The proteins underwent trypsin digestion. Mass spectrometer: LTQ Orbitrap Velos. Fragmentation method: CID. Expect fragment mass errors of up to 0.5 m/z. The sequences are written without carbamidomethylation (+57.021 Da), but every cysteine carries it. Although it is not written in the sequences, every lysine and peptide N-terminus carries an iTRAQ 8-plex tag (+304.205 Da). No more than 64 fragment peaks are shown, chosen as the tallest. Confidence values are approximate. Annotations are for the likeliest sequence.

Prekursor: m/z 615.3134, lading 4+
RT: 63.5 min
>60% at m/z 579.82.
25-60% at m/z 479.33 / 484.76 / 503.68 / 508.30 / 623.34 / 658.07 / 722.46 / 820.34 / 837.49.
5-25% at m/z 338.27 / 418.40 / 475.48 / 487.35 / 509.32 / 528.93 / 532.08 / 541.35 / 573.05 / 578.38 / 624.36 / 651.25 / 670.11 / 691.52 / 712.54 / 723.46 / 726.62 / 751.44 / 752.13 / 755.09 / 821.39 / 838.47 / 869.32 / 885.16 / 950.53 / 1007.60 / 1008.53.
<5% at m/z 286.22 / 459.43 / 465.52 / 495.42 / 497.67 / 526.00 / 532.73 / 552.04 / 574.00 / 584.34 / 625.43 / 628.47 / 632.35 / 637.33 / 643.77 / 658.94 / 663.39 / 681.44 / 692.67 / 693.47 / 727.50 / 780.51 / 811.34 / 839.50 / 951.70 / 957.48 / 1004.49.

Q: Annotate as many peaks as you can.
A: 579.82 is b12+++, 508.30 is y4, 837.49 is y7, 623.34 is y5, 503.68 is b10+++, 658.07 is b8++, 722.46 is y6, 479.33 is b5++, 484.76 is b9+++, 651.25 is b14+++, 755.09 is b10++, 1007.60 is y9, 838.47 is y7 isotope, 726.62 is b9++, 578.38 is b2, 418.40 is b1, 509.32 is y4 isotope, 624.36 is y5 isotope, 528.93 is b6++, 950.53 is y8, 723.46 is y6 isotope, 1008.53 is y9 isotope, 691.52 is b3, 751.44 is y13++, 338.27 is y2, 692.67 is b3 isotope, 957.48 is b5, 1004.49 is b15++, 951.70 is y8 isotope, 637.33 is y11++

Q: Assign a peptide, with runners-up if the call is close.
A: LCIEHVEEHGLDVDGIYR, probability 0.99

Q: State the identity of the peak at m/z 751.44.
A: At m/z 751.44 the ion is y13++, which denotes the last 13 residues (VEEHGLDVDGIYR), charge 2+.